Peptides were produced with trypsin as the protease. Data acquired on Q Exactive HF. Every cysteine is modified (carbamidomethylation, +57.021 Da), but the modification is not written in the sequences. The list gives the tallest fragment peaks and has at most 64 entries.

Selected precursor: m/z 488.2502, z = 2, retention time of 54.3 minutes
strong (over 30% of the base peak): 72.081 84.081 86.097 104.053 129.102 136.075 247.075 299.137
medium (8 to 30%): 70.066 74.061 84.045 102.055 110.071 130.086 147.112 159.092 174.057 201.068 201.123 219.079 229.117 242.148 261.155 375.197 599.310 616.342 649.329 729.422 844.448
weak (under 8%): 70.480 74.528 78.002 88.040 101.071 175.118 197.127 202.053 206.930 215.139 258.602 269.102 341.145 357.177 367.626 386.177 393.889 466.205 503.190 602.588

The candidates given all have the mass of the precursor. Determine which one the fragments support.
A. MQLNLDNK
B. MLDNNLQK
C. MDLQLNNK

Choice C (MDLQLNNK). b and y ions with a match: 3 for A, 3 for B and 7 for C.

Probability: 0.99
Fragment annotation: [(147.112, "y1"), (261.155, "y2"), (375.197, "y3"), (616.342, "y5"), (729.422, "y6"), (844.448, "y7"), (247.075, "b2"), (129.102, "y1-H2O"), (130.086, "y1-NH3"), (599.310, "y5-NH3"), (219.079, "a2"), (201.123, "int. DL-CO"), (229.117, "int. DL"), (242.148, "int. LQ"), (357.177, "int. DLQ"), (84.045, "imm(Q-NH3)"), (84.081, "imm(K-NH3)"), (86.097, "imm(L/I)"), (88.040, "imm(D)"), (101.071, "imm(Q)"), (104.053, "imm(M)")]